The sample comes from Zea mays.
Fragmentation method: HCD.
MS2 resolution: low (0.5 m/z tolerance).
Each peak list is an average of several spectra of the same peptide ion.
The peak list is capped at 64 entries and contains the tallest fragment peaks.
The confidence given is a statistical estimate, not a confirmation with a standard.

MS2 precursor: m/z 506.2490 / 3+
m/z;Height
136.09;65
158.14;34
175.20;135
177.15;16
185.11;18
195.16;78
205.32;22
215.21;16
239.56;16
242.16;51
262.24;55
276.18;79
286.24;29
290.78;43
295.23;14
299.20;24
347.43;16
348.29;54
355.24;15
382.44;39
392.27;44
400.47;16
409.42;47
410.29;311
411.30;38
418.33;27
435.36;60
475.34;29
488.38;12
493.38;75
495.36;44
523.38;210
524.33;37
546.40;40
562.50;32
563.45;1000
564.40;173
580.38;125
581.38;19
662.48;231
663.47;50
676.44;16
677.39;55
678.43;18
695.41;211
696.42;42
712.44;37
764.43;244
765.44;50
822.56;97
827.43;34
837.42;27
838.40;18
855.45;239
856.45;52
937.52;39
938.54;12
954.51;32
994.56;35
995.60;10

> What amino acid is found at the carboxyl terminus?
That is arginine (R).

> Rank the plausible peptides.
1) HGSQLGDC[+57.0215]VAGFLR (very high, 99%)

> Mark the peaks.
158.14 [y1-NH3], 175.20 [y1], 195.16 [b2], 262.24 [b5++], 290.78 [b6++], 348.29 [b7++], 392.27 [b4-H2O], 410.29 [b4], 411.30 [b4 isotope], 418.33 [y3-NH3], 435.36 [y3], 475.34 [y4-NH3], 495.36 [a5], 523.38 [b5], 524.33 [b5 isotope], 546.40 [y5-NH3], 563.45 [y5], 564.40 [y5 isotope], 580.38 [b6], 581.38 [b6 isotope], 662.48 [y6], 663.47 [y6 isotope], 677.39 [b7-H2O], 695.41 [b7], 696.42 [b7 isotope], 822.56 [y7], 837.42 [b8-H2O], 855.45 [b8], 856.45 [b8 isotope], 937.52 [y8], 938.54 [y8 isotope], 954.51 [b9], 994.56 [y9], 995.60 [y9 isotope]

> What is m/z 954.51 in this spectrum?
m/z 954.51 is identified as b9, representing the first 9 residues (HGSQLGDCV), charge 1+.